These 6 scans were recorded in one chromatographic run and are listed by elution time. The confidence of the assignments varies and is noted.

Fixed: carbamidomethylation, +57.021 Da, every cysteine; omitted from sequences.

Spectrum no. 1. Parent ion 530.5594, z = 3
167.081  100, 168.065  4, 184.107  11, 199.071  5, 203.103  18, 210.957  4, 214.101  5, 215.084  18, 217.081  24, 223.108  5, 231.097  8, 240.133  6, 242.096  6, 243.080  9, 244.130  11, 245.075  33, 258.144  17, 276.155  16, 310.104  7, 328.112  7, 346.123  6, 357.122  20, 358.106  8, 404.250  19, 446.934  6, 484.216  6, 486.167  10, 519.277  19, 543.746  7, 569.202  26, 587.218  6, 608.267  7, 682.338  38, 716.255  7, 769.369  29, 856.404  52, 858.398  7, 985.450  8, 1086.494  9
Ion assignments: nothing assigned
Putative peptide: none found

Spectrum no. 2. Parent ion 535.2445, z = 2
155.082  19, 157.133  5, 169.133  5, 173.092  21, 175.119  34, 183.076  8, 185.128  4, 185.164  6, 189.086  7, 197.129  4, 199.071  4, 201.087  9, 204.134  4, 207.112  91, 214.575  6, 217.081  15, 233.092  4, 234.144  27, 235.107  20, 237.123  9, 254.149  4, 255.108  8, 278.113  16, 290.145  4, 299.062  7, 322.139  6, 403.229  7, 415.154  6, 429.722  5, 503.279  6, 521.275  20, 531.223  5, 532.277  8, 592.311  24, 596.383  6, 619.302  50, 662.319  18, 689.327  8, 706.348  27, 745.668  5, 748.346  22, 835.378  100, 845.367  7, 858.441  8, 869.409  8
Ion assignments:
* 175.119 = y1 +R
* 290.145 = y2 +D
* 403.229 = y3 +I
* 532.277 = y4 +E
* 619.302 = y5 +S
* 748.346 = y6 +E
* 835.378 = y7 +S
* 235.107 = b2 +AY
* 322.139 = b3 +S
* 207.112 = a2
* 189.086 = int SE-CO
* 199.071 = int SE-H2O
* 217.081 = int SE
Putative peptide: AYSESEIDR - 99%

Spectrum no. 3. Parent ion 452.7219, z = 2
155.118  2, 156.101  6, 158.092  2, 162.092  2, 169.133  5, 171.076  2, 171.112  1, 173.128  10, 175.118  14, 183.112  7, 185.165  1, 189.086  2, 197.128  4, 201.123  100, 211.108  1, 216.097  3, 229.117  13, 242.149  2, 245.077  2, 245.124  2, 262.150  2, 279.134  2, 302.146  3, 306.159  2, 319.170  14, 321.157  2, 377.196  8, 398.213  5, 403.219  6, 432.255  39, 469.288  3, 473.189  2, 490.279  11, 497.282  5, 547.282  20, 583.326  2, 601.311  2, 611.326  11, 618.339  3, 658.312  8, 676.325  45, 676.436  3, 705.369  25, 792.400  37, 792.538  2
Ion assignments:
* 175.118 = y1 +R
* 262.150 = y2 +S
* 319.170 = y3 +G
* 432.255 = y4 +L
* 547.282 = y5 +D
* 676.325 = y6 +E
* 229.117 = b2 +DL
* 473.189 = b4 +ED
* 158.092 = y1-NH3
* 245.124 = y2-NH3
* 302.146 = y3-NH3
* 658.312 = y6-H2O
* 211.108 = b2-H2O
* 201.123 = a2
* 171.112 = int LG
* 245.077 = int ED
Putative peptide: DLEDLGSR - 99%

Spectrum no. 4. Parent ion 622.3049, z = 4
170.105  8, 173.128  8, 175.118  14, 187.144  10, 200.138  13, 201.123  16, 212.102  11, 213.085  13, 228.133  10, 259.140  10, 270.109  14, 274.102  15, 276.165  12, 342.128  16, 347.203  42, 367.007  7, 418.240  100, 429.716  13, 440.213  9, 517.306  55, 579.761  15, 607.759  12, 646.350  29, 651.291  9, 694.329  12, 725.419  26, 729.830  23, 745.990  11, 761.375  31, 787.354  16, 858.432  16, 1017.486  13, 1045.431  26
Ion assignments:
* 175.118 = y1 +R
* 276.165 = y2 +T
* 347.203 = y3 +A
* 418.240 = y4 +A
* 517.306 = y5 +V
* 646.350 = y6 +E
* 761.375 = y7 +D
* 858.432 = y8 +P
* 429.716 = y8²⁺
* 729.830 = b15²⁺
* 259.140 = y2-NH3
* 200.138 = int KA
* 212.102 = int PN
* 213.085 = int PD
* 270.109 = int GPD
* 342.128 = int PDE
Putative peptide: GSPNKADTHDVHGAALGPDEVAATR - 90%

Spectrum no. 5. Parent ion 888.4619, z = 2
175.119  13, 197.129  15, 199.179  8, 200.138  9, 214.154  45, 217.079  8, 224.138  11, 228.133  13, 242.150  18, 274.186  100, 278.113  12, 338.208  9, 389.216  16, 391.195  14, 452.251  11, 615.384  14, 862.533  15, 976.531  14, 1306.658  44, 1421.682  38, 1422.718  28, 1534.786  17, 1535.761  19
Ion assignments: nothing assigned
Putative peptide: not identified

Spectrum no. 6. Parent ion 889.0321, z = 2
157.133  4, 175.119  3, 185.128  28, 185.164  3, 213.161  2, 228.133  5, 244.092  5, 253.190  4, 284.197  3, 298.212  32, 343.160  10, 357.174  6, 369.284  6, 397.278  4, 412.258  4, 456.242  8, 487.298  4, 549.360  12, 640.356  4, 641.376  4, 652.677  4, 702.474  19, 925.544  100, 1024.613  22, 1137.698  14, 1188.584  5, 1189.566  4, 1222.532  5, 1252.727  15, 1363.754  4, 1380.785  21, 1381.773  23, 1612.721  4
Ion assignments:
* 175.119 = y1 +R
* 925.544 = y8
* 1024.613 = y9 +V
* 1137.698 = y10 +L
* 1252.727 = y11 +D
* 1380.785 = y12 +Q
* 185.128 = b2 +IA
* 298.212 = b3 +L
* 397.278 = b4 +V
* 1363.754 = y12-NH3
* 157.133 = a2
* 369.284 = a4
* 185.164 = int LV-CO
* 213.161 = int LV
* 228.133 = int VQ
* 244.092 = int QD
* 284.197 = int ALV
* 343.160 = int VQD
* 357.174 = int QDL
* 456.242 = int LVQD
Putative peptide: IALVQDLVPVLE[+14.0157]QVAR - 65%; alternatively IALVQDLVPVLEQVAR[+14.0157] - 10%
The peaks do not settle the modification site.

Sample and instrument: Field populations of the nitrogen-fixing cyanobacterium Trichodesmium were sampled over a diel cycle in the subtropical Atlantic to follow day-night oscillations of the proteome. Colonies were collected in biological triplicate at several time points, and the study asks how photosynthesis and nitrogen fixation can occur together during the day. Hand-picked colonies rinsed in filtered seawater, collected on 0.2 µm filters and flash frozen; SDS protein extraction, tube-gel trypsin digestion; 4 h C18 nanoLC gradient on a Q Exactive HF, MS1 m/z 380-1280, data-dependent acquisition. Sample details: organism: Trichodesmium; material: colonies of mixed morphology; setting: open ocean surface, subtropical Atlantic; extract: SDS protein extract, tryptic digest. Cleaved with trypsin. Run on Q Exactive HF.